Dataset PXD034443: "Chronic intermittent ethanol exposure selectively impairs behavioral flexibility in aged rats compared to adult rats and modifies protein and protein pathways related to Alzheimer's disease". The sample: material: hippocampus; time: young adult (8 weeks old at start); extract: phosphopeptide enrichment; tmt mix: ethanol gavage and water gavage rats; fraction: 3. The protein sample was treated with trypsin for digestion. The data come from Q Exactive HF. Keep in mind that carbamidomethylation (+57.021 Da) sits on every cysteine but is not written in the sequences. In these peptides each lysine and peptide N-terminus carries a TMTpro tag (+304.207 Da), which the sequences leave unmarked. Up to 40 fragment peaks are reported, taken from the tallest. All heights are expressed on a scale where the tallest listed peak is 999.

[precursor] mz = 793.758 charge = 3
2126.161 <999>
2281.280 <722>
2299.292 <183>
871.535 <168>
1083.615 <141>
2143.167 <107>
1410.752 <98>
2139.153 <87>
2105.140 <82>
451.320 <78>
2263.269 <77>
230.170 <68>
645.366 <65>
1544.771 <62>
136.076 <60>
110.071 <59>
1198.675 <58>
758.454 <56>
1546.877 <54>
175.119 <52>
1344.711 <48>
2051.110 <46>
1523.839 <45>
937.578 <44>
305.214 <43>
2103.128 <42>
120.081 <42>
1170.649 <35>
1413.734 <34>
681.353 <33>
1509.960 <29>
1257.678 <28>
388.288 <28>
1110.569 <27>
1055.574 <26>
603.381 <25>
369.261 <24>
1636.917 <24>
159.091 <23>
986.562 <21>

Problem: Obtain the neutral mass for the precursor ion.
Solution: Using (m/z − 1.00728) × 3, the mass is 2378.252 Da.

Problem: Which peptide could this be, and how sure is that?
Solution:
  KMS[+79.9663]SSSPDLLSAALGAR, good

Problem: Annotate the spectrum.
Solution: y1 175.119; tag ion 305.214; b1^2 369.261; y7 645.366; y8 758.454; y9 871.535; b3-H3PO4 937.578; y10 986.562; y11 1083.615; y12 1170.649; b6-H3PO4 1198.675; y13 1257.678; y14 1344.711; b8-H3PO4 1410.752; y15-H3PO4 1413.734; b9-H3PO4 1523.839; y16-H3PO4 1544.771; b10-H3PO4 1636.917